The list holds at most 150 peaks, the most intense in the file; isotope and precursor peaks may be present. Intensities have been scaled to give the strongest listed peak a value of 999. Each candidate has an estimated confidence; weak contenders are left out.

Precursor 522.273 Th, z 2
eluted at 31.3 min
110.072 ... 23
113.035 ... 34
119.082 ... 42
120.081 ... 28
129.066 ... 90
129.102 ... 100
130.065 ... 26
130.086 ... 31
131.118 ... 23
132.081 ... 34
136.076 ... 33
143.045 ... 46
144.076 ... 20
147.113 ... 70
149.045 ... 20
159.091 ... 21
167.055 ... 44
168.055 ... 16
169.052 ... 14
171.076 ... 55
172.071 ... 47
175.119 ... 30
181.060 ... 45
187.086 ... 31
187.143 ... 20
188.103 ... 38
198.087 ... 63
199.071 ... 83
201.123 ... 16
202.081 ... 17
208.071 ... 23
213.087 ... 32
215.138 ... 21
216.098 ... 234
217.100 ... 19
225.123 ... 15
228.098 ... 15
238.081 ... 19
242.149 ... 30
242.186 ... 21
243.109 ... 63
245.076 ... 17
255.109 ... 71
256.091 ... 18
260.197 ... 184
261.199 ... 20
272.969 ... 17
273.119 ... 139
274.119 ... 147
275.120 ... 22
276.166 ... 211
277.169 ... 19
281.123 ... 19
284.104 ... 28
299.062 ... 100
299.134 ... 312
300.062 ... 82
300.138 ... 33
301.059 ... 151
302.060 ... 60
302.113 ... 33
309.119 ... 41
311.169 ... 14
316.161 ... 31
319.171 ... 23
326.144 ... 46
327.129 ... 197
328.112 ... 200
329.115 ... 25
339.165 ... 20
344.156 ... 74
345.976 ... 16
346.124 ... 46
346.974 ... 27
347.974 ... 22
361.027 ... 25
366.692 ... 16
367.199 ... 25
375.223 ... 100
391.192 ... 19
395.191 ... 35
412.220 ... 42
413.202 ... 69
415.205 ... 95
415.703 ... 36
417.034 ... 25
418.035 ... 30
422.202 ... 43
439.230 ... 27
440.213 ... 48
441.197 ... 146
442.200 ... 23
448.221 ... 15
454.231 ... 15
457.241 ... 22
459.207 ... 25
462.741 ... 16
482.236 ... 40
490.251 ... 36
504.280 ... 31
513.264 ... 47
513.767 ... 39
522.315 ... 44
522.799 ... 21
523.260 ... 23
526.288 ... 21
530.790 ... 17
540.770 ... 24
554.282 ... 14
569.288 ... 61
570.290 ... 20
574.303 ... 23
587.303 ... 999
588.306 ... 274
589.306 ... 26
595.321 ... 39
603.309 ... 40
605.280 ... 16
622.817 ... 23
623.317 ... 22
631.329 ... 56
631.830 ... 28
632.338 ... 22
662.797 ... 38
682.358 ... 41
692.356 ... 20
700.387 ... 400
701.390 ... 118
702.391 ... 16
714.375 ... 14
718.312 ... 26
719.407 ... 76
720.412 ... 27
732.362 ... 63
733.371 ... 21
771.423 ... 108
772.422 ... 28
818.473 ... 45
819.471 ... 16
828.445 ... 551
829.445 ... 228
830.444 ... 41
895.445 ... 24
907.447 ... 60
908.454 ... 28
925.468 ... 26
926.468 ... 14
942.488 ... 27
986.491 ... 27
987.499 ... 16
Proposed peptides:
  TNGALPDDLK (confidence 99%)
Mods: none
Chemical formula: C44H74N12O17
Intensity explained: 59%
Bond coverage: 9 of 9
Protein: Chymotrypsin-like elastase family member 2B (CELA2B, P08218)
Organism: Homo sapiens
Observed mass: 1042.531 Da
Peak assignments:
ion	m/z
internal GA	129.066
y(1)-H2O	129.102
y(1)-NH3	130.086
internal NG-CO	144.076
y(1)	147.113
internal NG	172.071
a(2)	188.103
b(2)-H2O	198.087
b(2)-NH3	199.071
internal PD	213.087
b(2)	216.098
b(2) M+1	217.100
internal GAL	242.149
y(2)-H2O	242.186
internal NGA	243.109
b(3)-H2O	255.109
b(3)-NH3	256.091
y(2)	260.197
y(2) M+1	261.199
b(3)	273.119
a(4)	316.161
b(4)-H2O	326.144
b(4)-NH3	327.129
internal PDD	328.112
internal PDD M+1	329.115
b(4)	344.156
y(3)	375.223
b(5)-H2O	439.230
b(5)-NH3	440.213
internal LPDD	441.197
internal LPDD M+1	442.200
b(5)	457.241
y(9)-H2O^2	462.741
y(4)	490.251
prec-H2O^2	513.264
prec-H2O^2 M+1	513.767
y(5)-H2O	569.288
y(5)-H2O M+1	570.290
y(5)	587.303
y(5) M+1	588.306
y(5) M+2	589.306
y(6)	700.387
y(6) M+1	701.390
y(6) M+2	702.391
y(7)	771.423
y(7) M+1	772.422
y(8)	828.445
y(8) M+1	829.445
y(8) M+2	830.444
y(9)-NH3	925.468
y(9)-NH3 M+1	926.468
y(9)	942.488

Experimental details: The sample comes from Homo sapiens. Fragmentation was done with HCD.